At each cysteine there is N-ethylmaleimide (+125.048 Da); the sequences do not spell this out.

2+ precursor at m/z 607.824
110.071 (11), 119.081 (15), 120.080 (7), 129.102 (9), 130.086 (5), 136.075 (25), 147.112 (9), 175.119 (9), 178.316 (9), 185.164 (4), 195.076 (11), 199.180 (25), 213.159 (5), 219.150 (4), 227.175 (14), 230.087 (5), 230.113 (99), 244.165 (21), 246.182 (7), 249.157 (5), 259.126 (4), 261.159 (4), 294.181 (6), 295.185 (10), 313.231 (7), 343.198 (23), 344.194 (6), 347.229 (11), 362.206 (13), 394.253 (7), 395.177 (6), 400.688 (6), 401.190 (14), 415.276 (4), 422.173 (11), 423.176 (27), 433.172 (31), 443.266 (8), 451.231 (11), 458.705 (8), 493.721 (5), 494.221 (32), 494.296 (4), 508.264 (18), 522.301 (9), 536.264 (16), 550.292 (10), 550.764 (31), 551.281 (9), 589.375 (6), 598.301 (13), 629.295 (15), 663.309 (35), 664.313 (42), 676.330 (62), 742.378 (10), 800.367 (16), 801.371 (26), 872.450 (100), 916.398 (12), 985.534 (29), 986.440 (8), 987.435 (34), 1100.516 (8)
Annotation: 129.10 y(1)-H2O+, 130.09 y(1)-NH3+, 136.08 imm. Y, 147.11 y(1)+, 230.11 b(2)+, 244.17 y(2)+, 294.18 internal-PVP, 343.20 b(3)+, 433.17 internal-PGYD, 629.30 internal-PVPGYD, 676.33 y(6)+, 872.45 y(8)+, 985.53 y(9)+
Peptide matches: {"TQLPVPGYDPK": "almost certain"}
Modifications: none
Explained intensity: 41%
Bond coverage: 5 of 10
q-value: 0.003
Observed mass: 1213.633 Da
Residues whose order the peaks leave open: T1-Q2, P4-V5, P6-D9

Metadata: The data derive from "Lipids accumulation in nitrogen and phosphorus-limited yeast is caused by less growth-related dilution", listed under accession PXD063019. Species listed for the study: Yarrowia lipolytica and Rhodotorula toruloides. Conditions of this sample: strain: IFO0880; material: cells; method: label-free data-dependent acquisition, Orbitrap Fusion Lumos. Enzyme: trypsin. Fragmented by HCD.